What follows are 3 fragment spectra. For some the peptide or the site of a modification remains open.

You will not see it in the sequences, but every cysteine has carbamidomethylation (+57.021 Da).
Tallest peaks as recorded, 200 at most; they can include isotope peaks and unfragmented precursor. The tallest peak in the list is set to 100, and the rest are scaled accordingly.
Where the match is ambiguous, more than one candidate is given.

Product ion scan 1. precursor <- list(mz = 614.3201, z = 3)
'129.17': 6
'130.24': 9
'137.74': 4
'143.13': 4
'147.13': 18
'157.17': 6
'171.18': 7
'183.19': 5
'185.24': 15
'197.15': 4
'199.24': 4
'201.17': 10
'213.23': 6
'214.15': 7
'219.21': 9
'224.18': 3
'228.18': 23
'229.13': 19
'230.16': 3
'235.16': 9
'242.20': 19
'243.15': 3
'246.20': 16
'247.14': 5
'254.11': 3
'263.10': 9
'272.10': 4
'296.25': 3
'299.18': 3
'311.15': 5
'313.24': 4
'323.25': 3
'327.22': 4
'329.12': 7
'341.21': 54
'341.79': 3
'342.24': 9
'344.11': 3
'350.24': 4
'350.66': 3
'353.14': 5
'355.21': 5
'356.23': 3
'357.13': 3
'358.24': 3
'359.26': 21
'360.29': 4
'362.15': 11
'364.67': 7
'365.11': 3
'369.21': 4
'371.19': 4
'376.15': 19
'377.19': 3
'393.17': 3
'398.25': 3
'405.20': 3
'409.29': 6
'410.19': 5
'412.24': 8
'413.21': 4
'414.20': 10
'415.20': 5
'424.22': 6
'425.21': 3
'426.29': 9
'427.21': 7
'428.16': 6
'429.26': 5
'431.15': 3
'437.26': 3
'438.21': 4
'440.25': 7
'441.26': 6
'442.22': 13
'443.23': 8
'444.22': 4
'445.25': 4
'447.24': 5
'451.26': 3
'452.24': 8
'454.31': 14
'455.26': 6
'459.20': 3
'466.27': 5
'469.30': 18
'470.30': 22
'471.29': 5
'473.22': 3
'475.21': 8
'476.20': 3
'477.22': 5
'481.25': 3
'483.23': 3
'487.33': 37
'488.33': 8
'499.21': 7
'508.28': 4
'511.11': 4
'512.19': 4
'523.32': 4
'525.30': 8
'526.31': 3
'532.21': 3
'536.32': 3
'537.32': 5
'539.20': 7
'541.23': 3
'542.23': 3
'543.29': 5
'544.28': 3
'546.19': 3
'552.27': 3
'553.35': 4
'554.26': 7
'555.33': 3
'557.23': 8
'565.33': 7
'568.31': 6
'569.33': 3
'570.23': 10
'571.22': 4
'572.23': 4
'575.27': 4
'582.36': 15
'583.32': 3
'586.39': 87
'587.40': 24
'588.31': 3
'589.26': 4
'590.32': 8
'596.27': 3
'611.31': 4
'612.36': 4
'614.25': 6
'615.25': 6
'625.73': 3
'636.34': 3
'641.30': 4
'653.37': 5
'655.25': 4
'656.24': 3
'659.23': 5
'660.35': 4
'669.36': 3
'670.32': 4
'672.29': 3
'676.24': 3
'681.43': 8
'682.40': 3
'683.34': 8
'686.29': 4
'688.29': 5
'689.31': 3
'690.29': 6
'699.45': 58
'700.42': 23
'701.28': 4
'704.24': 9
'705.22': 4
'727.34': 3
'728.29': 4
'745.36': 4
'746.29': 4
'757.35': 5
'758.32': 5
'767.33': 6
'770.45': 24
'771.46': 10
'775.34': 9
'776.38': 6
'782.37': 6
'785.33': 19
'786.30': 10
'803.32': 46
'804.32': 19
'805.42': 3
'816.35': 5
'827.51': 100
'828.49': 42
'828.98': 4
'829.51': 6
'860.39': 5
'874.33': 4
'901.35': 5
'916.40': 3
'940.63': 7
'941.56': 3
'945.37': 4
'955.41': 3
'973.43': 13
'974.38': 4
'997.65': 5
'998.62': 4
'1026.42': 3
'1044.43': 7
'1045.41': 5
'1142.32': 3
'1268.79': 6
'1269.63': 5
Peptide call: IDFVDS(+79.97)SGLGALVQLVK (60%); IDFVDSS(+79.97)GLGALVQLVK (35%)
Too few site-determining ions to place the modification firmly.
From protein: Anti-sigma-factor antagonist (STAS) domain protein (Tery_2311, Q112N9)
Protein's organism: Trichodesmium erythraeum
Fragment ions for the leading candidate: y1 = 147.13, y2 = 246.20, y3 = 359.26, y4 = 487.33, y5 = 586.39, y6 = 699.45, y7 = 770.45, y8 = 827.51, y8++ = 414.20, y9 = 940.63, y10 = 997.65, b3 = 376.15, b4 = 475.21, b5 = 590.32, b6 = 757.35, b8 = 901.35, y2-H2O = 228.18, y3-H2O = 341.21, y4-H2O = 469.30, y4-NH3 = 470.30, y6-H2O = 681.43, b8-H3PO4 = 803.32, b8-H2O++ = 442.22, b9-H3PO4 = 916.40, b10-H3PO4 = 973.43, a2 = 201.17, y3 isotope = 360.29, b3 isotope = 377.19, y4-NH3 isotope = 471.29, b4 isotope = 476.20, y4 isotope = 488.33, y5 isotope = 587.40, y6 isotope = 700.42, y7 isotope = 771.46, b8-H3PO4 isotope = 804.32, y8 isotope = 828.49, y9 isotope = 941.56, b10-H3PO4 isotope = 974.38

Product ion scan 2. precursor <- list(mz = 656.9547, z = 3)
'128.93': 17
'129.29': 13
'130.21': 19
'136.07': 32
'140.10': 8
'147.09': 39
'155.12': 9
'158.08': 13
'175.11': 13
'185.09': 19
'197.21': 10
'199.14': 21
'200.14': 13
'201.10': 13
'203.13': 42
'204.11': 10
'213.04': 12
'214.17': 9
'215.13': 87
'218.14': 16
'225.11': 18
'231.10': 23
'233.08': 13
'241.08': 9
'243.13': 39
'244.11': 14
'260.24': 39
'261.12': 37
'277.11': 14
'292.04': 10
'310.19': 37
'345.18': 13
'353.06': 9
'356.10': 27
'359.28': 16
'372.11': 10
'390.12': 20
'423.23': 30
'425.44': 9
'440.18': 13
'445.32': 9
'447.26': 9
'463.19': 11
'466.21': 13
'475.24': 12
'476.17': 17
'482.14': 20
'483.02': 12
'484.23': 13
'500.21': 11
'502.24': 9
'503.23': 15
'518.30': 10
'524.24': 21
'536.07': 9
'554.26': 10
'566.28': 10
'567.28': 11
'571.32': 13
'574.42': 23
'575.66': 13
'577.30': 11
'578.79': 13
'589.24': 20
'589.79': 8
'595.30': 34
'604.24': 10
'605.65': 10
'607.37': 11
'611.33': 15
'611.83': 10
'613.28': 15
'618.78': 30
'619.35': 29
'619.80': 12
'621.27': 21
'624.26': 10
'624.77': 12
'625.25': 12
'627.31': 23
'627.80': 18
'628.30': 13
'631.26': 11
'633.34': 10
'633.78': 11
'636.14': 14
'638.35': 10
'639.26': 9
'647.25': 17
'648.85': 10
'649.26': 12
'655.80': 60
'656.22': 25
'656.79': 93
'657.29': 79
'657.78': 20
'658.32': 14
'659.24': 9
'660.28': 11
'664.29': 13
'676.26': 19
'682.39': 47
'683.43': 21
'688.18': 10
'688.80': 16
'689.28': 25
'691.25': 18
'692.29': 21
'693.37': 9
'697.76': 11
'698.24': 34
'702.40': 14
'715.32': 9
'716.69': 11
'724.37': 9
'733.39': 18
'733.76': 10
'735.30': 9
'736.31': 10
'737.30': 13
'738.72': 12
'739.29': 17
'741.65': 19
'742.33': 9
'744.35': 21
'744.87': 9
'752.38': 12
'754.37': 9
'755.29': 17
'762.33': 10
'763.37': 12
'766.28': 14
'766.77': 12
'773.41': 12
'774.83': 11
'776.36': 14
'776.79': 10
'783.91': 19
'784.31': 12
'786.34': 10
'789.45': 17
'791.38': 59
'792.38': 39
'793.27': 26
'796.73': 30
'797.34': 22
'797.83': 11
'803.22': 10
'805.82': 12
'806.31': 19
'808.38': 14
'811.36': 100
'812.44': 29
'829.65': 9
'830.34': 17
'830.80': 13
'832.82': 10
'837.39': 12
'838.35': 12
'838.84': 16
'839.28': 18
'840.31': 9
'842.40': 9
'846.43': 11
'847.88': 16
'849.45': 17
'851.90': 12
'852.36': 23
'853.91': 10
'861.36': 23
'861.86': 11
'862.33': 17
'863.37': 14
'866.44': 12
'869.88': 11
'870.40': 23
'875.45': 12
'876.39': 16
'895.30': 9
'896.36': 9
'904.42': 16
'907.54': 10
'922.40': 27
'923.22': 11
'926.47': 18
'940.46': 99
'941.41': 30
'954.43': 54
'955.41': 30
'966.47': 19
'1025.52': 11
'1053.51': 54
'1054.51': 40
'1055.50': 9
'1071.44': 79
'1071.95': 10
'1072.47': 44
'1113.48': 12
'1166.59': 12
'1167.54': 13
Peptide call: SVYVGNLSY(+79.97)DATDEDLK (15%); SVYVGNLS(+79.97)YDATDEDLK (10%); SVY(+79.97)VGNLSYDATDEDLK (10%); S(+79.97)VYVGNLSYDATDEDLK (5%)
Too few site-determining ions to place the modification firmly.
Fragment ions for the leading candidate: y1 = 147.09, y2 = 260.24, y5 = 619.35, y5++ = 310.19, y7 = 791.38, y10++ = 618.78, b7 or b13++ = 733.39, Imm-Y = 136.07, y7 isotope = 792.38

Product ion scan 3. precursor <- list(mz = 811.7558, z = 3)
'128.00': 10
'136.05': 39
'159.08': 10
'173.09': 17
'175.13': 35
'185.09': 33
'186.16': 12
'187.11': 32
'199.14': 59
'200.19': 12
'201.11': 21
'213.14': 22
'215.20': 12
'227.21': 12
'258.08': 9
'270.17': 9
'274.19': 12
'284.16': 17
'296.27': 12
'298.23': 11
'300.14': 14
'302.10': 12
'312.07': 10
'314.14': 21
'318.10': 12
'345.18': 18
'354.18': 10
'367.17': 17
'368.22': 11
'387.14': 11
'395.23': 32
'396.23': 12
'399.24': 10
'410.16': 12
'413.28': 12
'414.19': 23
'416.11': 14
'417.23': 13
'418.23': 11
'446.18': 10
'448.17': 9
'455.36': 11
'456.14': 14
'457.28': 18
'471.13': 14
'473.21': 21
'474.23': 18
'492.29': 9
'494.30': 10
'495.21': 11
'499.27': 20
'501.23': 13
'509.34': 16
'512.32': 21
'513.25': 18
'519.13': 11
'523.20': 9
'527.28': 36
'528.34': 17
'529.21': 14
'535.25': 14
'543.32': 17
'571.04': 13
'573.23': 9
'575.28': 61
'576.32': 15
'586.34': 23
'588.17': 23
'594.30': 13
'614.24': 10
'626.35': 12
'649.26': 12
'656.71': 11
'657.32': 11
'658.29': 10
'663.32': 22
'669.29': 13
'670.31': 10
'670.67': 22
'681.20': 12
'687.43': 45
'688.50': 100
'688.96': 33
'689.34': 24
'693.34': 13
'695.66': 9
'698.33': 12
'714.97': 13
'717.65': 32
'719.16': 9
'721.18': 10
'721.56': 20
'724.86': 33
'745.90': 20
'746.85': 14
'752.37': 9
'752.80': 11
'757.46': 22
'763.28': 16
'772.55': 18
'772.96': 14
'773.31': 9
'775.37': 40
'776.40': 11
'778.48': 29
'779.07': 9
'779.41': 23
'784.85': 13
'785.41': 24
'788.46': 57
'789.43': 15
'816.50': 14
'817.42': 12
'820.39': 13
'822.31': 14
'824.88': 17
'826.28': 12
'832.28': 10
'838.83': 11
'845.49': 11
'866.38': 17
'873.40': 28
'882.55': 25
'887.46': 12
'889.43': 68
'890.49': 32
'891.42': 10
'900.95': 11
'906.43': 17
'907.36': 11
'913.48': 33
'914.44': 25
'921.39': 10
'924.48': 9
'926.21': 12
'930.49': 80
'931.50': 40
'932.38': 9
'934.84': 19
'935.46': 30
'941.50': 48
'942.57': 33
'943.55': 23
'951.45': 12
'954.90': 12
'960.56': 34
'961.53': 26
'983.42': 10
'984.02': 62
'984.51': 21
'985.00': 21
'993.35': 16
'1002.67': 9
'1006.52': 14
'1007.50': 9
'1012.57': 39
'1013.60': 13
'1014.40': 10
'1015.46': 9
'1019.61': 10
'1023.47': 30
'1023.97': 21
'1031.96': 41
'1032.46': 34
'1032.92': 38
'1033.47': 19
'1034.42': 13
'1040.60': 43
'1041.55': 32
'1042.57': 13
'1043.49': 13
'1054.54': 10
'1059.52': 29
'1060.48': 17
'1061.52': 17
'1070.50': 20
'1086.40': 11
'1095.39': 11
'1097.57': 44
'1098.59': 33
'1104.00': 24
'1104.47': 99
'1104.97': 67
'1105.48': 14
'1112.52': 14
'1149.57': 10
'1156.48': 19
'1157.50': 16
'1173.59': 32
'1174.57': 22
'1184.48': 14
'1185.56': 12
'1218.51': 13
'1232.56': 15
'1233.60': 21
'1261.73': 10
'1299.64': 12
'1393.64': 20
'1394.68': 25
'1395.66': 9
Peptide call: LIGSPPGYVGYNEGGQLTEAVRR (98%)
Bonds covered: 11 of 22
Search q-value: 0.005
From protein: ATPase AAA-2 (Tery_2437, Q112C2)
Protein's organism: Trichodesmium erythraeum
Residues the ladder does not order: P5-G7, Y11-N12, E13-E19, V21-R22
Fragment ions: y1 = 175.13, y4 = 501.23, y14++ = 775.37, y15++ = 824.88, y16++ = 906.43, y19++ = 1031.96, y19+++ = 688.50, y20+++ = 717.65, y21++ = 1104.00, b2 = 227.21, b3 = 284.16, b8 = 785.41, b10 = 941.50, b12 = 1218.51, b20++ = 1002.67, a2 = 199.14, Imm-Y = 136.05, b10 isotope = 942.57

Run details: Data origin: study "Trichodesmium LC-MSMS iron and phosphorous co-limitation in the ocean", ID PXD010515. Sample: Trichodesmium erythraeum IMS101. Experimental condition: strain: IMS101. Protease used: trypsin. The measurements were made on Orbitrap Fusion. Low-resolution MS/MS; allow 0.5 m/z on fragment masses.